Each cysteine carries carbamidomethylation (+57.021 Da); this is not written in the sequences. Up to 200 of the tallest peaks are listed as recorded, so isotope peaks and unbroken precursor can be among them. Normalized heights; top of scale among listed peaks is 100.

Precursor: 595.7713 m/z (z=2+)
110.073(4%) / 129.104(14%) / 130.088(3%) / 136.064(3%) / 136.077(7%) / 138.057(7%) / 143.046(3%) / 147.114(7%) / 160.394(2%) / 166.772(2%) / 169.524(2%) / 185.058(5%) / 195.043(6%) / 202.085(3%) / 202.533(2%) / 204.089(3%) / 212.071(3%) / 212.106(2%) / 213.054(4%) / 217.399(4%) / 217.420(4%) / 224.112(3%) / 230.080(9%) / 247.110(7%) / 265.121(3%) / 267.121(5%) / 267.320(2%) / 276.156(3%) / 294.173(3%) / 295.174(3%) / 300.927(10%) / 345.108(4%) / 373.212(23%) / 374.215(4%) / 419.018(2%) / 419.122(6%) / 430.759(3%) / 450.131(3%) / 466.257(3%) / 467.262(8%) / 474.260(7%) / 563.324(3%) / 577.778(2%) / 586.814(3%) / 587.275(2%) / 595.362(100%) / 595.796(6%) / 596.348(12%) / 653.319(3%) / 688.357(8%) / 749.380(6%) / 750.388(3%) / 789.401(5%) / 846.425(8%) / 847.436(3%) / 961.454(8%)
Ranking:
1. DNDGTDVTPEK (prob. 0.99)
Matched intensity: 31% | Bond coverage: 8 of 10 | From protein: UPF0291 protein CKN69_07505 (CKN69_07505, A0A2R7ZZM5) | Residues: 56-66 | Protein's organism: Carnobacterium divergens
Annotation: 129.104: y1-18, 130.088: y1-17, 147.114: y1, 202.085: a2, 212.071: b2-18, 213.054: b2-17, 230.080: b2, 276.156: y2, 345.108: b3, 373.212: y3, 374.215: y3 M+1, 474.260: y4, 688.357: y6, 789.401: y7, 846.425: y8, 847.436: y8 M+1, 961.454: y9

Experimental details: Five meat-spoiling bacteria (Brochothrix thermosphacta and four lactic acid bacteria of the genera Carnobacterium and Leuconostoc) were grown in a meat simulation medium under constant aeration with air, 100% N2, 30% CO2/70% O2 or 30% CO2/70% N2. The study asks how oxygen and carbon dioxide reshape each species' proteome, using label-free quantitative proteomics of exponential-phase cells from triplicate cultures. Proteolytic enzyme: trypsin. Measured on Q Exactive HF-X (HCD).